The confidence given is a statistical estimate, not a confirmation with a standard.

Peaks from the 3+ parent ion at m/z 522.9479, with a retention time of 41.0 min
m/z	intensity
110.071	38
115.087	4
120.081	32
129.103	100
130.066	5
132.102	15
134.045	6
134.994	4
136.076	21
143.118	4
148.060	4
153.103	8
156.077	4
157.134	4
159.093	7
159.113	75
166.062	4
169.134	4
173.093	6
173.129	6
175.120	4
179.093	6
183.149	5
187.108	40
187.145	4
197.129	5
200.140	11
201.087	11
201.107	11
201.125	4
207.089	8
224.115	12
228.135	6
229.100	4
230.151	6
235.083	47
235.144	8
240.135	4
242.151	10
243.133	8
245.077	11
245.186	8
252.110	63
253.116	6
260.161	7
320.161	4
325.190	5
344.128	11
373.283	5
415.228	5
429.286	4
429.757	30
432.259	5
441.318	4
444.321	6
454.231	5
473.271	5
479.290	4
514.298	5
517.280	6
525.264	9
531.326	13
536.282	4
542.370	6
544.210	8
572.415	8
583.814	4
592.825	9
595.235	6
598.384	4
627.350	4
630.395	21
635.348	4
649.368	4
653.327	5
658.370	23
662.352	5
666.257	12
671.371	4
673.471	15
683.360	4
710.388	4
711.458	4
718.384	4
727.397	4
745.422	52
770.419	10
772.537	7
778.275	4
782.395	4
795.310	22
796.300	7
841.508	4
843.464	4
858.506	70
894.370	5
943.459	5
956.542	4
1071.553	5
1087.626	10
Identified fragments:
252.110  b2
235.083  b2-NH3
110.071  immonium H
658.370  y12++
795.310  b7
673.471  y6
132.102  y1
224.115  a2
666.257  b6
344.128  internal-PMD
1087.626  y10
544.210  internal-PMDAE
572.415  y5
245.186  y2
772.537  y7
595.235  b5
444.321  y4
517.280  prec-NH3+++
894.370  b8
653.327  b12-NH3++
373.283  y3
718.384  b13++
778.275  b7-NH3
649.368  y12-H2O++
441.318  internal-KAKL
187.145  y3++
429.286  internal-TKAK
Match: NHPMDAEVTKAKLL
Match confidence: 0.99
Chemical formula: C68H115N19O21S; Mass error: -1.1 ppm; Cleavages seen: 11 of 13; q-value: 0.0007; Protein's organism: Homo sapiens; Order not shown by the fragments: N1-H2, P3-M4
Probable co-eluting peptide: SVLDVVRKE, 2+, precursor 522.81. Ions: y1 148.060, b2 187.108, y3 432.259, y4 531.326, y5 630.395, y6 745.422, y7 858.506

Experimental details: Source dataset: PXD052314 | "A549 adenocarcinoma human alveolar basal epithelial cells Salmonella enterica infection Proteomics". The study covers Escherichia coli and Homo sapiens. The sample: strain: A549; material: cells. Prep note: protease digestion skipped. These are HCD spectra acquired on Orbitrap Exploris 480.